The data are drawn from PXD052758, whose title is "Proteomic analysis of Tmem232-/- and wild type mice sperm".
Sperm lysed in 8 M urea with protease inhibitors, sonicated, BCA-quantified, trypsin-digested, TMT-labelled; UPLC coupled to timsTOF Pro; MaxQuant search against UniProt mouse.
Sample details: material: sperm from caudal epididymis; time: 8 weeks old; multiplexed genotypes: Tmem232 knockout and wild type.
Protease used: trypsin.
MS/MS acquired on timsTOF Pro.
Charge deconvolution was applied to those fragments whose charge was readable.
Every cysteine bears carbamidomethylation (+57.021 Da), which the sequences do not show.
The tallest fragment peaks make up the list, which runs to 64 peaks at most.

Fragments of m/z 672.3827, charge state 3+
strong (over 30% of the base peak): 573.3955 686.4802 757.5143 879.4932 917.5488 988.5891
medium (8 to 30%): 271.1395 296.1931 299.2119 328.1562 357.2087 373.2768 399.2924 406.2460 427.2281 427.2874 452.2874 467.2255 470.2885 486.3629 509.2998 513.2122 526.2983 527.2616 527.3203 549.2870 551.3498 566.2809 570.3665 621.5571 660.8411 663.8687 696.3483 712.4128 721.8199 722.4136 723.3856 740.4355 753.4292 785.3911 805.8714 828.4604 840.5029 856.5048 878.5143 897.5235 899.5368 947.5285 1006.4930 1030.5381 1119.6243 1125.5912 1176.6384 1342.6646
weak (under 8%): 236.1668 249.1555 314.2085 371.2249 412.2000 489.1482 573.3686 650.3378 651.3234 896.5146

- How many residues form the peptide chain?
  20 residues in total.

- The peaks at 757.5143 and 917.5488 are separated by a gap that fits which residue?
  They sit 160.0345 apart, and that matches cysteine (C) with carbamidomethylation (residue mass 160.0306).

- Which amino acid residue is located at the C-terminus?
  K, that is, lysine.

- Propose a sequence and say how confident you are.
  {"ITVVGVGNVGMACAISILLK": "confident"}

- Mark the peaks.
  757.51 [y7], 988.59 [y9], 917.55 [y8], 573.40 [y5], 686.48 [y6], 879.49 [b10-NH3], 1176.64 [y11], 427.29 [int ISIL], 551.35 [b6-H2O], 740.44 [b8], 296.19 [b3-H2O], 486.36 [y4], 1119.62 [y10], 470.29 [b5], 373.28 [y3], 722.41 [b8-H2O], 878.51 [b10-H2O], 452.29 [b5-H2O], 899.54 [y8-H2O], 271.14 [int VGN], 896.51 [b10], 314.21 [b3]

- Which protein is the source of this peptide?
  L-lactate dehydrogenase C chain (Ldhc, P00342), residues 23 to 42.

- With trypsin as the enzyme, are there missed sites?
  No missed sites.